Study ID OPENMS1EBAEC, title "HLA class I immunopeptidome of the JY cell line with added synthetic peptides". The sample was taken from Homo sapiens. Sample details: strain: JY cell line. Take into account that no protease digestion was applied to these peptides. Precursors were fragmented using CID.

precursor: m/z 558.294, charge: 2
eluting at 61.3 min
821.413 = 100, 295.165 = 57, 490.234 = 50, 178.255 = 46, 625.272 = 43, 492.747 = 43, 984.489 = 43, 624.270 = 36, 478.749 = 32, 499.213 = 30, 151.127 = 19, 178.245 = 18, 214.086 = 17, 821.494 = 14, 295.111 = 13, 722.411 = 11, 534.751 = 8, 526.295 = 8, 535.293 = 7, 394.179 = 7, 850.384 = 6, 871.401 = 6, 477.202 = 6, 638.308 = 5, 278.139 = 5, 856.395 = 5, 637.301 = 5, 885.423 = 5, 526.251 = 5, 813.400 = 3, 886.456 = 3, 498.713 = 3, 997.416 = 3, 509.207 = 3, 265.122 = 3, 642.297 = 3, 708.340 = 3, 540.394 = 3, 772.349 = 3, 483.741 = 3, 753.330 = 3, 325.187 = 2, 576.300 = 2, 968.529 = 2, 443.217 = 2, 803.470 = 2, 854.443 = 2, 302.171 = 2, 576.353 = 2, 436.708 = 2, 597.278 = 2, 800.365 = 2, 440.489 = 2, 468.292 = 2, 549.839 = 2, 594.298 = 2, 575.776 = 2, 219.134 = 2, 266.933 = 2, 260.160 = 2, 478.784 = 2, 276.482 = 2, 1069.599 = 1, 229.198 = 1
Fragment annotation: 295.165 -> y2+ | 492.747 -> b8++ | 984.489 -> b8+ | 295.111 -> b2+ | 722.411 -> y6+ | 394.179 -> b3+ | 637.301 -> b5+ | 509.207 -> b4+ | 708.340 -> b6+ | 483.741 -> b8-H2O++ | 803.470 -> y7-H2O+
Possible identities:
  YMVDKALYL, 55%
  FM[Oxidation]VDKAIYL, 35%
Another sequence also explains some of the peaks.